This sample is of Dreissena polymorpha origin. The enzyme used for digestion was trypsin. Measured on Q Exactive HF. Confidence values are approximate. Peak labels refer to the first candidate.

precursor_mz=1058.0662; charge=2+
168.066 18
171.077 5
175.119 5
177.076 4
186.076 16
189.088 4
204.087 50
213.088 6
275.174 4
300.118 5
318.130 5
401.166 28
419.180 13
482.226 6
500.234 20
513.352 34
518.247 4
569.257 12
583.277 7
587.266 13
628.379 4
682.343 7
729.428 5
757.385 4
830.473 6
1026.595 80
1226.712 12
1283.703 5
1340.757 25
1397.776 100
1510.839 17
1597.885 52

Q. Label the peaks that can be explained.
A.
mz,ion
171.077,b2-18
189.088,b2
300.118,b3-18
318.130,b3
401.166,b4-18
419.180,b4
500.234,b5-18
513.352,y4
518.247,b5
587.266,b6-18
628.379,y5
729.428,y6
830.473,y7
1026.595,y9
1226.712,y11
1340.757,y13
1397.776,y14
1597.885,y16

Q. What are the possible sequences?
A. STETVSIGGGSIPVTTDLRPK (confident)

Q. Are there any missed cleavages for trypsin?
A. Zero missed sites.

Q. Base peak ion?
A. For m/z 1397.776, the assignment is y14: the last 14 residues (GGGSIPVTTDLRPK), charge 1+.

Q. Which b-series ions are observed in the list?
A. b2, b3, b4 and b5.

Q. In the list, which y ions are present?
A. y4, y5, y6, y7, y9, y11, y13, y14 and y16.